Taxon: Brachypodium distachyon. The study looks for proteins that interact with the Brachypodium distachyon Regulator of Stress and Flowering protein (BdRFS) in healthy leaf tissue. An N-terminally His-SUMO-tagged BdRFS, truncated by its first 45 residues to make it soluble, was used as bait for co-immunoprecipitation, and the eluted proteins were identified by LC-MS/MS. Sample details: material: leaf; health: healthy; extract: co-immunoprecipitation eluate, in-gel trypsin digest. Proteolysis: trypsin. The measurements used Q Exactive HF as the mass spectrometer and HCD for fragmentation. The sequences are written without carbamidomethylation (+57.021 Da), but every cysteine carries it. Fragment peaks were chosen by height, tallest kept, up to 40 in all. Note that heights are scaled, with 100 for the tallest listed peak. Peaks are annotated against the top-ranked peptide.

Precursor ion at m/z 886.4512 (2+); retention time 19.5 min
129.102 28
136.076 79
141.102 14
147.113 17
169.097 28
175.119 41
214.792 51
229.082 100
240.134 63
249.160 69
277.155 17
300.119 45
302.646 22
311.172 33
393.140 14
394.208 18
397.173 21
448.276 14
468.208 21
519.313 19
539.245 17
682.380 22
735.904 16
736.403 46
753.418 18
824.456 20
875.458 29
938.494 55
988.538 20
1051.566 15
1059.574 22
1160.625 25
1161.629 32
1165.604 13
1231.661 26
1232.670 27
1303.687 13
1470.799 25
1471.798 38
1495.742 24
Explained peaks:
147.113: y1 +K
448.276: y4 +TSL
519.313: y5 +A
682.380: y6 +Y
753.418: y7 +A
824.456: y8 +A
938.494: y9 +N
1051.566: y10 +I
1165.604: y11 +N
1495.742: y15
277.155: b2 +IY
129.102: y1-H2O
249.160: a2
393.140: int YGGD
136.076: imm Y
Rank 1: IYGGDTNINAAYATSLK
Certainty: high
Also possible: none
Mods: none
Bonds covered: 10 of 16
Protein's organism: Brachypodium distachyon
Neutral mass: 1770.888 Da